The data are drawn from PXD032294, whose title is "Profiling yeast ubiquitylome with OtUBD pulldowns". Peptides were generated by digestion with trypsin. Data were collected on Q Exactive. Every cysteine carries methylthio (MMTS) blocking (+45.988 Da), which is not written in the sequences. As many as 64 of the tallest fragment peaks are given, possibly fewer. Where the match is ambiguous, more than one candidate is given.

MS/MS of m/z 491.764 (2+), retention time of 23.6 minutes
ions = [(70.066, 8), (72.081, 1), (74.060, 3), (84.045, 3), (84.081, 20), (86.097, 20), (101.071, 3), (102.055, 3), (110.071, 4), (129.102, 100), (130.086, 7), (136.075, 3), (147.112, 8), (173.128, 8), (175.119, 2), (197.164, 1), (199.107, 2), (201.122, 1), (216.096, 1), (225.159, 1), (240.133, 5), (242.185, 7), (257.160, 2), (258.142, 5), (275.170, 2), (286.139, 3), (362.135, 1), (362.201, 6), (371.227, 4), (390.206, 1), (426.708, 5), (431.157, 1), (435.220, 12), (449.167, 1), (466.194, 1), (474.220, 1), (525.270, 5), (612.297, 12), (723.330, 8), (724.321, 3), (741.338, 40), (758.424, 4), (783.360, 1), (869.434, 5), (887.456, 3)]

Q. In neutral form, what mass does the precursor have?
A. Multiplying (m/z − 1.00728) by 2 gives a neutral mass of 981.513 Da.

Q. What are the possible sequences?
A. LKESYSQK
ID confidence: 0.99

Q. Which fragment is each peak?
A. 84.05 imm. E-H2O, 84.08 imm. K-NH3, 86.10 imm. L/I, 101.07 imm. Q, 102.06 imm. E, 129.10 y1-H2O, 130.09 y1-NH3, 136.08 imm. Y, 147.11 y1, 216.10 internal SQ, 225.16 b2-NH3, 242.19 b2, 257.16 y2-H2O, 258.14 y2-NH3, 275.17 y2, 362.20 y3, 371.23 b3, 426.71 y7-NH3++, 435.22 y7++, 466.19 internal SYSQ, 525.27 y4, 612.30 y5, 723.33 y6-H2O, 741.34 y6, 869.43 y7

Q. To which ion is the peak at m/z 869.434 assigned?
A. mz=869.434; ion=y7; description=the last 7 residues (KESYSQK), charge 1+

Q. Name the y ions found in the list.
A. y1, y2, y3, y4, y5, y6 and y7.